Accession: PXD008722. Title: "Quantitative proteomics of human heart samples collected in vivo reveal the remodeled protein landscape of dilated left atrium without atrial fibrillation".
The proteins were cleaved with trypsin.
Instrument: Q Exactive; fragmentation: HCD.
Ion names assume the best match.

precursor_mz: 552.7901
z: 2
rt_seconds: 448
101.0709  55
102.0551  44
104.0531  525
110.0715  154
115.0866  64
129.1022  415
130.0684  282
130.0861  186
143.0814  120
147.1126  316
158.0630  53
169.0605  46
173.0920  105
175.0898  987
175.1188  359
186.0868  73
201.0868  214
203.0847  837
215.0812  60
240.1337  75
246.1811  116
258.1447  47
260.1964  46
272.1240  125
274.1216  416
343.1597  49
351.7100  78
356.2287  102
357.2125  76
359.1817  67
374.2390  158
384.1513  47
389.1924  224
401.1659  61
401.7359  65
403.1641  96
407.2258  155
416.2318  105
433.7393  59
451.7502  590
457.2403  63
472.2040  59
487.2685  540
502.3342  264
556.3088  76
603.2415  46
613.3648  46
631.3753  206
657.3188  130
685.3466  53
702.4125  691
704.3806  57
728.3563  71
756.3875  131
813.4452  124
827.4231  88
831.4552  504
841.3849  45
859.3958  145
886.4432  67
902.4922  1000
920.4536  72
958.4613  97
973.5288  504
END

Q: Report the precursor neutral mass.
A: 1103.566 Da, found by subtracting 1.00728 from the m/z and multiplying the difference by 2.

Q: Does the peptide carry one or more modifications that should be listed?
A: Yes (deamidation on Q6).

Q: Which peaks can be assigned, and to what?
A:
147.1126  y1 +K
246.1811  y2 +V
374.2390  y3 +Q
502.3342  y4 +K
631.3753  y5 +Q(+0.98)
702.4125  y6 +A
351.7100  y6^2+
831.4552  y7 +E
416.2318  y7^2+
902.4922  y8 +A
451.7502  y8^2+
973.5288  y9 +A
487.2685  y9^2+
203.0847  b2 +MA
274.1216  b3 +A
403.1641  b4 +E
603.2415  b6 +AQ(+0.98)
859.3958  b8 +KQ
958.4613  b9 +V
129.1022  y1-18
130.0861  y1-17
356.2287  y3-18
357.2125  y3-17
813.4452  y7-18
407.2258  y7-18^2+
841.3849  b8-18
175.0898  a2
115.0866  int. AA-28
143.0814  int. AA
173.0920  int. AE-28
201.0868  int. AE
258.1447  int. Q(+0.98)K
272.1240  int. AAE
343.1597  int. AAEA
401.1659  int. AEAQ(+0.98)
457.2403  int. AQ(+0.98)KQ
101.0709  immonium Q
102.0551  immonium E
104.0531  immonium M

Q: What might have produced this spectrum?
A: MAAEAQ(+0.98)KQVK
How sure: confident
Other contenders: none

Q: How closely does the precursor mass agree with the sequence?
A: The m/z should be 552.7895 in theory, so the error is +1.0 ppm.

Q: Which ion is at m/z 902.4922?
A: You are looking at y8 at m/z 902.4922, which corresponds to the last 8 residues (AEAQKQVK), charge 1+.